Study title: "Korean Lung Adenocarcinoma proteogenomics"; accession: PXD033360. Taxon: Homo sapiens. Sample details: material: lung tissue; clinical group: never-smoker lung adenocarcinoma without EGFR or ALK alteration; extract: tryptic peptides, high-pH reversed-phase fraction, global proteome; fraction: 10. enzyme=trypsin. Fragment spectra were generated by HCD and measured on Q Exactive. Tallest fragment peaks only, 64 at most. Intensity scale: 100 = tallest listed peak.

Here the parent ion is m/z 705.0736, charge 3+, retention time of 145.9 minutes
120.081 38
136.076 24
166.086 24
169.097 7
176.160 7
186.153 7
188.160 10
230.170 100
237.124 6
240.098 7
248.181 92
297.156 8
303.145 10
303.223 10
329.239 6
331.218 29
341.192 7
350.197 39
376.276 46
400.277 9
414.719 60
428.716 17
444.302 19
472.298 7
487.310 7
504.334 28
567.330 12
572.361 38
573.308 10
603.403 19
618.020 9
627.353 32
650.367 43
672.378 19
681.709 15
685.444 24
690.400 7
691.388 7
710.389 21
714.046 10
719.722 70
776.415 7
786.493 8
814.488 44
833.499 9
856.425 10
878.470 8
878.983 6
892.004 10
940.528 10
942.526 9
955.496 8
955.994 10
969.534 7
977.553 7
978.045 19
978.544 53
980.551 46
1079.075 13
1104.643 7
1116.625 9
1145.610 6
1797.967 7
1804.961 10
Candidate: [TMT6plex]-TLQLEYRFETVQK[TMT6plex] (high)
Modified residues: a TMT 6/10/11-plex tag on the N-terminus and a TMT 6/10/11-plex tag on K13; Theoretical neutral mass: 2112.1985 Da; Precursor error: +0.2 ppm; Share of listed intensity explained: 41%; Bond coverage: 11 of 12; Source protein: Copine-1 (CPNE1, Q99829); Species: Homo sapiens; Observed mass: 2112.199 Da
Peak annotations: 120.081 (immonium F) | 136.076 (immonium Y) | 230.170 (intact tag) | 303.223 (a1) | 331.218 (b1) | 376.276 (y1) | 444.302 (b2) | 487.310 (y2-NH3) | 504.334 (y2) | 567.330 (b7^2+) | 572.361 (b3) | 603.403 (y3) | 650.367 (y8^2+) | 685.444 (b4) | 786.493 (a5) | 814.488 (b5) | 833.499 (y5) | 892.004 (y12^2+) | 977.553 (b6) | 1116.625 (b7-NH3)